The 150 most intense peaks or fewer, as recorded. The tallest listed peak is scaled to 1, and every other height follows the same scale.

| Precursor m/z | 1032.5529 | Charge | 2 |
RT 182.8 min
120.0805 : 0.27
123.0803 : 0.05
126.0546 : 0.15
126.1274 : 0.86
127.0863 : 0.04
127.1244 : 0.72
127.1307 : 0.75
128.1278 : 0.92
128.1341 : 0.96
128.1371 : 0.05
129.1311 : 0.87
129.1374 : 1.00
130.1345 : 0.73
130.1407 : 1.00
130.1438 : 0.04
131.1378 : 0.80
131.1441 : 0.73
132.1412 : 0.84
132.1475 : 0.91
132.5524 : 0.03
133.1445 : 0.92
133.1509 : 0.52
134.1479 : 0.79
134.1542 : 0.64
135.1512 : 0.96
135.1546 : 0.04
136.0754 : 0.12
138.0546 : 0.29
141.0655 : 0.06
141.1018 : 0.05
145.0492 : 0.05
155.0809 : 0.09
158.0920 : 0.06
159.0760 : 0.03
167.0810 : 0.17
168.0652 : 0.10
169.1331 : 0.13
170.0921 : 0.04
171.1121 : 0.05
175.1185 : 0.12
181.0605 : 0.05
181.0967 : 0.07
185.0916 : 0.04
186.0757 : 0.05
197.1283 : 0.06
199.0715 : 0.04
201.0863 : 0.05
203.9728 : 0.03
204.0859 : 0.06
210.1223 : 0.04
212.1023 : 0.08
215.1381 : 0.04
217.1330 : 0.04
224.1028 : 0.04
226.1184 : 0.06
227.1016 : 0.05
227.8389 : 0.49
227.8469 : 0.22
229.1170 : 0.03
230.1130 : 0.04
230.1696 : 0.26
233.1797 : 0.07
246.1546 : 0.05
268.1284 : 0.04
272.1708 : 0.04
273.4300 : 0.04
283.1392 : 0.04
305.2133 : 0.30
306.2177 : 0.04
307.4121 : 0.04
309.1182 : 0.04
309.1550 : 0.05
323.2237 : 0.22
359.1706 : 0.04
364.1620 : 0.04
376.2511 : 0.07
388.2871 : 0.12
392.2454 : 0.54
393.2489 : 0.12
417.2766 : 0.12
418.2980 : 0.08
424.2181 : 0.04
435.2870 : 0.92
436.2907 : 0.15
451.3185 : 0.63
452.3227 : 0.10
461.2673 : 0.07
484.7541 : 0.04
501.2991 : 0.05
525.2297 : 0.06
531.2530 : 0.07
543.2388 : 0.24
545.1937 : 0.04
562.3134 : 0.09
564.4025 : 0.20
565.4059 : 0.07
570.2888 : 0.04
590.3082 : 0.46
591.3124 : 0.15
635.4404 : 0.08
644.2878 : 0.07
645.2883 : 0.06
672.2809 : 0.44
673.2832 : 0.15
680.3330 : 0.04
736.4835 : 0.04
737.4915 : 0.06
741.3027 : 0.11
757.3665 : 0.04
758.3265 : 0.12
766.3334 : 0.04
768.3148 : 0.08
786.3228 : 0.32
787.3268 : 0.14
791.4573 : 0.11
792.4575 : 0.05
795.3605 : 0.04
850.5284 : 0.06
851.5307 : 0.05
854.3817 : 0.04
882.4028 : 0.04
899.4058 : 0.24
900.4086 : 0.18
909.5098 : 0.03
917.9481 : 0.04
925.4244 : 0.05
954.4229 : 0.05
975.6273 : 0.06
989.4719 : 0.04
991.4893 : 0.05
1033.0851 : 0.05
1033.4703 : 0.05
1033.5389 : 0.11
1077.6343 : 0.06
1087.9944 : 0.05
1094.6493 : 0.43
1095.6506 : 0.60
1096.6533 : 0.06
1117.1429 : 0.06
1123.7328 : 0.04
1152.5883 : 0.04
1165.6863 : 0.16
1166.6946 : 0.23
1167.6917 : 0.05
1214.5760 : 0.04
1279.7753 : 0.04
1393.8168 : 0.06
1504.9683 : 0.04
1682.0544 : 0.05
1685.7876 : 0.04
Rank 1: [TMTpro]-SC[Trioxidation]ENLAPFNTALK[TMTpro] (highly likely, 90%)
Modifications: a TMTpro tag on the N-terminus, trioxidation on C2 and a TMTpro tag on K13 | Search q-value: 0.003 | Neutral mass: 2063.091 Da
Matched peaks: 120.0805 imm F | 126.1274 tag reporter | 127.1244 tag reporter | 127.1307 tag reporter | 128.1278 tag reporter | 128.1341 tag reporter | 128.1371 tag reporter | 129.1311 tag reporter | 129.1374 tag reporter | 130.1345 tag reporter | 130.1407 tag reporter | 130.1438 tag reporter | 131.1378 tag reporter | 131.1441 tag reporter | 132.1412 tag reporter | 132.1475 tag reporter | 133.1445 tag reporter | 133.1509 tag reporter | 134.1479 tag reporter | 134.1542 tag reporter | 135.1512 tag reporter | 135.1546 tag reporter | 305.2133 whole tag | 306.2177 whole tag M+1 | 359.1706 int(PFN) | 392.2454 b1 | 393.2489 b1 M+1 | 451.3185 y1 | 452.3227 y1 M+1 | 525.2297 b2-18 | 531.2530 int(PFNTA) | 543.2388 b2 | 564.4025 y2 | 565.4059 y2 M+1 | 635.4404 y3 | 644.2878 a3 | 645.2883 a3 M+1 | 672.2809 b3 | 673.2832 b3 M+1 | 736.4835 y4 | 758.3265 a4 | 768.3148 b4-18 | 786.3228 b4 | 787.3268 b4 M+1 | 850.5284 y5 | 851.5307 y5 M+1 | 899.4058 b5 | 900.4086 b5 M+1 | 1094.6493 y7 | 1165.6863 y8 | 1166.6946 y8 M+1 | 1167.6917 y8 M+2

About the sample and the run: This sample is of Homo sapiens origin. Sample details: method: TMTpro 18-plex, Orbitrap HCD MS2. The proteins underwent trypsin digestion. Acquired with HCD fragmentation.